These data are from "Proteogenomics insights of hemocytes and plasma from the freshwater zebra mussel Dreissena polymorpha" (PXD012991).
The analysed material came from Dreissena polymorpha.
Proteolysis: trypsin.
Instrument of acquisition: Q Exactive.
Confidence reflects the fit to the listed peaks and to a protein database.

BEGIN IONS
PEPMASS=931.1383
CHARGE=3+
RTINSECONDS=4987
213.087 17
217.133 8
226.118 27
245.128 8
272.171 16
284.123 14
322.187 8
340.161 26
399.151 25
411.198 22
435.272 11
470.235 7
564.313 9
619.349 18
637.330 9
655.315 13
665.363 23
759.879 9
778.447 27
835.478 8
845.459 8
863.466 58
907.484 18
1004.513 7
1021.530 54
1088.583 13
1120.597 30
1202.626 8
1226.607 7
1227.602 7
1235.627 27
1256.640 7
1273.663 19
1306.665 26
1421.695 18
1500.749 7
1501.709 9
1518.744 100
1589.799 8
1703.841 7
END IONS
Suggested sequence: KLTFEPFPQNAPDADVNELTELFR - 99%
Mods: none
Calculated monoisotopic mass: 2790.3865 Da
Mass error: +2.4 ppm
Bonds covered: 16 of 23
Protein: DUF4773 domain-containing protein (DPMN_036378, A0A9D4RLE8)
Position in protein: 235-258
Species: Dreissena polymorpha
Order taken from the database: K1-E5, P6-F7, P8-Q9, F23-R24
Annotated peaks: PD internal at 213.087; PF-CO internal at 217.133; PQ internal at 226.118; PF internal at 245.128; APD internal at 284.123; y2 at 322.187; PQN internal at 340.161; PDAD internal at 399.151; PQNA internal at 411.198; y3 at 435.272; y4 at 564.313; b5 at 619.349; b11(2+) at 637.330; y5 at 665.363; y13(2+) at 759.879; y6 at 778.447; a7 at 835.478; b7-H2O at 845.459; b7 at 863.466; y7 at 907.484; y8-NH3 at 1004.513; y8 at 1021.530; b9 at 1088.583; y9 at 1120.597; b10 at 1202.626; b22-H2O(2+) at 1226.607; y10 at 1235.627; b11-NH3 at 1256.640; b11 at 1273.663; y11 at 1306.665; y12 at 1421.695; y13-H2O at 1500.749; y13-NH3 at 1501.709; y13 at 1518.744; y14 at 1589.799; y15 at 1703.841